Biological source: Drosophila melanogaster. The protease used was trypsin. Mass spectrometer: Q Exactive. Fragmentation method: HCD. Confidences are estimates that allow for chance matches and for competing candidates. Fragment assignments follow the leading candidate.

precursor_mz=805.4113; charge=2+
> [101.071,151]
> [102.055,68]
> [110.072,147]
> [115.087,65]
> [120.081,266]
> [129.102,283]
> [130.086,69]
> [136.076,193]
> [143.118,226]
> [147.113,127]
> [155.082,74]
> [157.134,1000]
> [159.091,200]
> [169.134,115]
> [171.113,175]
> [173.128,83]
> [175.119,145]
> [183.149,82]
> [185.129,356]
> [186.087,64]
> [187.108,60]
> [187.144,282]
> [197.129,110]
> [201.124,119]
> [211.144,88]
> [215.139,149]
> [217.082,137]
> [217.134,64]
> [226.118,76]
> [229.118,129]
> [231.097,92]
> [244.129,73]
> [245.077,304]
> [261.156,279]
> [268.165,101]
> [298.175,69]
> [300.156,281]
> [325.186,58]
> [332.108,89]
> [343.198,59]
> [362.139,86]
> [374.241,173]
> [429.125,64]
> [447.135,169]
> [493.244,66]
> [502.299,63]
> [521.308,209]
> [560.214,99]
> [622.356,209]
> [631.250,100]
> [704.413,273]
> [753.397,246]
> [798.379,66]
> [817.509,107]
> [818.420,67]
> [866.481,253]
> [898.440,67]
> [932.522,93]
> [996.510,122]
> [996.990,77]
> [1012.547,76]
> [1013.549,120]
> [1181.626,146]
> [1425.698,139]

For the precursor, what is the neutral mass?
1608.808 Da, calculated as (m/z − 1.00728) × 2.

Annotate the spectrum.
147.113 is y1; 261.156 is y2; 374.241 is y3; 521.308 is y4; 622.356 is y5; 753.397 is y6; 866.481 is y7; 1181.626 is y10; 1425.698 is y12; 185.129 is b2; 300.156 is b3; 129.102 is y1-H2O; 130.086 is y1-NH3; 244.129 is y2-NH3; 157.134 is a2; 201.124 is internal ID-CO; 217.082 is internal ES; 229.118 is internal ID; 245.077 is internal DE; 332.108 is internal DES; 447.135 is internal DESD; 493.244 is internal IMTF; 102.055 is Imm-E; 120.081 is Imm-F

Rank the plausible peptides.
AIDESDIIMTFLNK (prob. 99%)

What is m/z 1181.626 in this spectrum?
m/z 1181.626 is assigned as y10, that is, the last 10 residues (SDIIMTFLNK), charge 1+.

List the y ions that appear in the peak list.
y1, y2, y3, y4, y5, y6, y7, y10 and y12.

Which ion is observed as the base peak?
Identity of m/z 157.134: a2 - the first 2 residues (AI), charge 1+, minus CO.